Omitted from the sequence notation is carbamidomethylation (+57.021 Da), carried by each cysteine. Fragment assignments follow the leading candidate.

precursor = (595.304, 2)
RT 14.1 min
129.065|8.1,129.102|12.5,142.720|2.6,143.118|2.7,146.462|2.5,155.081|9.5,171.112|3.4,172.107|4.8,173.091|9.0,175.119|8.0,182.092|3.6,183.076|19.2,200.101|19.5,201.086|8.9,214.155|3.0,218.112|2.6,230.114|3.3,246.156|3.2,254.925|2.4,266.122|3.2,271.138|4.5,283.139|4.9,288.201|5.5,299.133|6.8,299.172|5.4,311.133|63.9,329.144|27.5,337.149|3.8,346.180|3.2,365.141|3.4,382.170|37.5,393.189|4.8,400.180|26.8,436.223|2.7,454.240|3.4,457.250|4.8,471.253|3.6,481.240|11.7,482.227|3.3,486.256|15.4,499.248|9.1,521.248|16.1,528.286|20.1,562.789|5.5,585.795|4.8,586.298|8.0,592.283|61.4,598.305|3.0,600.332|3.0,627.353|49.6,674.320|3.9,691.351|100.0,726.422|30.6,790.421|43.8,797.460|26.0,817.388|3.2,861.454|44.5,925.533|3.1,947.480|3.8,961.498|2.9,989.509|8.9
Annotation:
143.118 internal AV-28
171.112 internal AV
172.107 internal AQ-28
173.091 a2
175.119 y1
183.076 b2-18
200.101 internal AQ
201.086 b2
246.156 y2
271.138 internal AQA
299.172 internal QAV
311.133 b3-18
329.144 b3
346.180 y6^2
382.170 b4-18
393.189 y3
400.180 b4
457.250 y4-64
471.253 a5
481.240 b5-18
482.227 b5-17
499.248 b5
521.248 y4
528.286 y5-64
586.298 precursor-18^2
592.283 y5
627.353 y6-64
674.320 y6-17
691.351 y6
726.422 y7-64
790.421 y7
797.460 y8-64
861.454 y8
989.509 y9
Best candidate: EAQAVVAQM[Oxidation]AR
Reliability: 0.99
PTMs: oxidation on M9; Monoisotopic mass: 1188.5921 Da; Organism: Caenorhabditis elegans; Measured neutral mass: 1188.593 Da

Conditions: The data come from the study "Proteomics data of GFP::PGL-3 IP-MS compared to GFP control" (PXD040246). Source organism: Caenorhabditis elegans. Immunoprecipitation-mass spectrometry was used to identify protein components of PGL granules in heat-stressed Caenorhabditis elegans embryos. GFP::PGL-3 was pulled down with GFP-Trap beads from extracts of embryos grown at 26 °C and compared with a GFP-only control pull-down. Protein cleavage by trypsin. Fragmentation by HCD; spectra measured on Orbitrap Exploris 480.